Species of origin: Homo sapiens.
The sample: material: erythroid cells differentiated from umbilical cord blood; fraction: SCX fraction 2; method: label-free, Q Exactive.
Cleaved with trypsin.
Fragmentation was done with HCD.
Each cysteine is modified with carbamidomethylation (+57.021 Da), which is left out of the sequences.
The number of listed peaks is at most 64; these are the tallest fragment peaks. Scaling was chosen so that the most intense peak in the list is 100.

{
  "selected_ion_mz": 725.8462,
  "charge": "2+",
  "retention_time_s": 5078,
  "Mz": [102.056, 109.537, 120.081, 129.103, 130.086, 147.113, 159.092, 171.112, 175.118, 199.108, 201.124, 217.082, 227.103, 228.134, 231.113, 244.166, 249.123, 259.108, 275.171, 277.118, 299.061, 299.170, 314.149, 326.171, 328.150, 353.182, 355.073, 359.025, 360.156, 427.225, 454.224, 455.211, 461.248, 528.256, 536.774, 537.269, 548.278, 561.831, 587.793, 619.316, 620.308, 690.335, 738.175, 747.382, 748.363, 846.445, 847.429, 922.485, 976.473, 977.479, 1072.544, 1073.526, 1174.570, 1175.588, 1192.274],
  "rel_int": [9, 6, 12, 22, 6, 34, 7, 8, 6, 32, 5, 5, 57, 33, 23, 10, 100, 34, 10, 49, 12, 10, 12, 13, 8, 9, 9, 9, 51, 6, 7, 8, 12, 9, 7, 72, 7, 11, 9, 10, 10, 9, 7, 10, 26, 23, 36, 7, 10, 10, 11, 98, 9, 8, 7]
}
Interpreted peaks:
m/z 147.113: y1
m/z 275.171: y2
m/z 461.248: y3
m/z 548.278: y4
m/z 619.316: y5
m/z 748.363: y6
m/z 847.429: y7
m/z 976.473: y8
m/z 1073.526: y9
m/z 537.269: y9^2
m/z 1174.570: y10
m/z 587.793: y10^2
m/z 277.118: b2
m/z 129.103: y1-H2O
m/z 130.086: y1-NH3
m/z 528.256: y9-H2O^2
m/z 259.108: b2-H2O
m/z 360.156: b3-H2O
m/z 102.056: a1
m/z 249.123: a2
m/z 171.112: TP-CO internal
m/z 199.108: TP internal
m/z 227.103: PE internal
m/z 326.171: PEV internal
m/z 328.150: TPE internal
m/z 455.211: PEVQ[+0.9840] internal
m/z 120.081: imm F
m/z 159.092: imm W
m/z 977.479: y8 isotope
Likeliest peptide: EFTPEVQ[+0.9840]ASWQK 99%
Cleavages seen: 10 of 11